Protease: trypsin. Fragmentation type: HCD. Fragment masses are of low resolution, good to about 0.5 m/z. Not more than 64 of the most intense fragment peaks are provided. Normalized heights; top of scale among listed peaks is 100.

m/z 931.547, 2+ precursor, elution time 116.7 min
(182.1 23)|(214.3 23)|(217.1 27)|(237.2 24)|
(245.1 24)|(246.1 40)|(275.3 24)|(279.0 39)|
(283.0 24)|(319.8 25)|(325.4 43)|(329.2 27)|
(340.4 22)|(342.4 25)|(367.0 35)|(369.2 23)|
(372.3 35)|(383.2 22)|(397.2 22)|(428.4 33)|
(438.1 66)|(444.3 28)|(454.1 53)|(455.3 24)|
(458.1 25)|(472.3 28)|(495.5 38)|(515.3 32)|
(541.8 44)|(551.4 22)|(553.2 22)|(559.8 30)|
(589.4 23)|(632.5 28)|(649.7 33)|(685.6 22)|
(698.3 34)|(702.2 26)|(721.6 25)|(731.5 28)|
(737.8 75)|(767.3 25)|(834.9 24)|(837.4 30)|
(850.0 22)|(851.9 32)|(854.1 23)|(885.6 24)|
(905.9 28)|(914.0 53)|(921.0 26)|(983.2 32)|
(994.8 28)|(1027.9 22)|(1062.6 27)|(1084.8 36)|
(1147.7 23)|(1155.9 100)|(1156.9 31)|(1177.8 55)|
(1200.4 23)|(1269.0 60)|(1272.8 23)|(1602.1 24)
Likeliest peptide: GVPVQILAGAAEAGAVLVAR
ID confidence: strong
Elemental formula: C83H144N24O24 | Monoisotopic mass: 1861.0785 Da | Backbone bonds with an ion: 7 of 19 | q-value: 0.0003 | Species: Deinococcus radiodurans | Observed mass: 1861.079 Da
Fragment assignments: y2+ = 246.1, a4+ = 325.4, y7+ = 685.6, y9+ = 885.6, y11+ = 1027.9, y12+ = 1084.8, y13+ = 1155.9, y13+ isotope = 1156.9, b13+ = 1177.8, y14+ = 1269.0